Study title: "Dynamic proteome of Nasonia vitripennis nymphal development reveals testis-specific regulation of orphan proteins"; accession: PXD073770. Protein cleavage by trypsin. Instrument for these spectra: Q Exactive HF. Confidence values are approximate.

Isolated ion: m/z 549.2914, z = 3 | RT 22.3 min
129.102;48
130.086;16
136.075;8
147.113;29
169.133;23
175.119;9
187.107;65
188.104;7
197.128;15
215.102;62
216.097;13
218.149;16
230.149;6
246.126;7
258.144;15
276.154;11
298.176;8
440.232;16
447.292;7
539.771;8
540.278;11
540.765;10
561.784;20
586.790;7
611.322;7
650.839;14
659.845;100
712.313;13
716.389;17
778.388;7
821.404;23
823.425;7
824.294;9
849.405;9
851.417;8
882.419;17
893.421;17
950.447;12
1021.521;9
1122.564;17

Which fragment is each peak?
147.113 y1, 218.149 y2, 447.292 y4, 778.388 y7, 893.421 y8, 1021.521 y9, 1122.564 y10, 561.784 y10(2+), 611.322 y11(2+), 659.845 y12(2+), 440.232 y12(3+), 716.389 y13(2+), 215.102 b2, 129.102 y1-18, 130.086 y1-17, 650.839 y12-18(2+), 187.107 a2, 169.133 internal PV-28, 197.128 internal PV, 230.149 internal TK, 298.176 internal PVT

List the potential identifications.
DVIPVTKDESDKTAK, 99%